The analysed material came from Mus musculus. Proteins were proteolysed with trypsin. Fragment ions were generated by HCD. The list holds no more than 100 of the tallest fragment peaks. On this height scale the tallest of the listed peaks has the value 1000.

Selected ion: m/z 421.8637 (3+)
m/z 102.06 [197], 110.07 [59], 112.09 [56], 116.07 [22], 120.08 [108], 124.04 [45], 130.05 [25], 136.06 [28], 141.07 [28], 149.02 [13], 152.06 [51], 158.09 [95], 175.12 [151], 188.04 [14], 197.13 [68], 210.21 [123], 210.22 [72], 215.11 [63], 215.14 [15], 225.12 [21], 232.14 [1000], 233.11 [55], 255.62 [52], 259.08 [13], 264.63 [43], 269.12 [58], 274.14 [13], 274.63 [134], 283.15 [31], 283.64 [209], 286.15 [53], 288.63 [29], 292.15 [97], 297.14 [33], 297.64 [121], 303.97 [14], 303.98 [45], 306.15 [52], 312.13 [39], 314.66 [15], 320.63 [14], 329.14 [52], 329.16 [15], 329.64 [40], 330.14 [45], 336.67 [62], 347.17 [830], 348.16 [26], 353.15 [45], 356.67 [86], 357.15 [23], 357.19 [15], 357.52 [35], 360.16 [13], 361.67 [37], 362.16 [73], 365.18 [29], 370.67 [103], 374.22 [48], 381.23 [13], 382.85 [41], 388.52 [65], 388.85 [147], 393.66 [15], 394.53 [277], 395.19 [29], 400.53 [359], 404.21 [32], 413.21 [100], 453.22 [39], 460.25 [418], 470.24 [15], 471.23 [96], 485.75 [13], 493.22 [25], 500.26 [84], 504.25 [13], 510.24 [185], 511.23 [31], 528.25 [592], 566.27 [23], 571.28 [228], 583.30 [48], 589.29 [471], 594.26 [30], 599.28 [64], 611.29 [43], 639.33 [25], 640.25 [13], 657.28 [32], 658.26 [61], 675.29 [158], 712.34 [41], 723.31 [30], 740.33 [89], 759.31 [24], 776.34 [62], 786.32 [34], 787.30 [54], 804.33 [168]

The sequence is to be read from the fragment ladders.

The precursor's neutral mass is 1262.569 Da, given m/z 421.8637 and charge 3+.

y ladder, starting at 19.018 for water plus a proton, read from the C-terminus:
y1 175.12: +156.10 = R
y2 232.14: +57.02 = G
y3 347.17: +115.03 = D
y4 460.25: +113.08 = L/I
y5 589.29: +129.04 = E
From the final y ion to the full peptide (MH+): 674.29 = an unassigned stretch

b ladder from the N-terminus, baseline proton = 1.007:
b2 286.15: +285.14 = a gap that could be E + R, or V + W
b3 357.19: +71.04 = A
b4 471.23: +114.04 = N
b5 528.25: +57.02 = G
b6 675.29: +147.04 = M(+15.99)
b7 804.33: +129.04 = E

Reading, N- to C-terminus: [285.14]ANGM(ox)ELDGR (unresolved stretches are given as masses). Each L may be isoleucine.

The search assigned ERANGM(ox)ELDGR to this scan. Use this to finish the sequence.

ER accounts for the 285.14 gap (calc. 285.144).
Calculated mass 1262.567 Da; observed 1262.569 Da.

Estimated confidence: very strong, 99%
Fragment ions:
mz,ion
175.12,y1
232.14,y2
347.17,y3
460.25,y4
589.29,y5
286.15,b2
357.19,b3
471.23,b4
528.25,b5
264.63,b5²⁺
675.29,b6
804.33,b7
158.09,y1-NH3
215.11,y2-NH3
329.16,y3-H2O
330.14,y3-NH3
571.28,y5-H2O
360.16,y6-NH3²⁺
269.12,b2-NH3
453.22,b4-H2O
510.24,b5-H2O
511.23,b5-NH3
255.62,b5-H2O²⁺
611.29,b6-CH4SO
657.28,b6-H2O
658.26,b6-NH3
329.14,b6-H2O²⁺
329.64,b6-NH3²⁺
740.33,b7-CH4SO
786.32,b7-H2O
787.30,b7-NH3
393.66,b7-H2O²⁺
102.06,a1
500.26,a5
776.34,a7
400.53,precursor-CH4SO³⁺
112.09,imm. R-NH3